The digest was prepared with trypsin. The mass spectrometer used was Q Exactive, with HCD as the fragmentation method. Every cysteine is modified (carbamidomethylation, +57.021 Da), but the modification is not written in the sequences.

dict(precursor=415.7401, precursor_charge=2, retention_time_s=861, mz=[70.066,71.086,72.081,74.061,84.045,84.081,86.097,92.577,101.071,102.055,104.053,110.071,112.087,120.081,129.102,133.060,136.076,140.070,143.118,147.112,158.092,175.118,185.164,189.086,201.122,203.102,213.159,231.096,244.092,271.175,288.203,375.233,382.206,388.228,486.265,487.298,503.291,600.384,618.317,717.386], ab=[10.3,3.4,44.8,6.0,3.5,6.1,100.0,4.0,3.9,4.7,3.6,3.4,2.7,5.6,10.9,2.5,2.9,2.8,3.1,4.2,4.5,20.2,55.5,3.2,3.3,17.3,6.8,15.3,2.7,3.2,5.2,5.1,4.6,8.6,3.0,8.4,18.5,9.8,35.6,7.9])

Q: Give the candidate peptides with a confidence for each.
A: TELVAAAR
Confidence: 0.95

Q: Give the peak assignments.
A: 72.081 = V immonium, 74.061 = a(1), 84.045 = E-H2O immonium, 86.097 = L/I immonium, 102.055 = E immonium, 112.087 = R-NH3 immonium, 158.092 = y(1)-NH3, 175.118 = y(1), 185.164 = internal LV-CO, 203.102 = a(2), 213.159 = internal LV, 231.096 = b(2), 388.228 = y(4), 487.298 = y(5), 600.384 = y(6)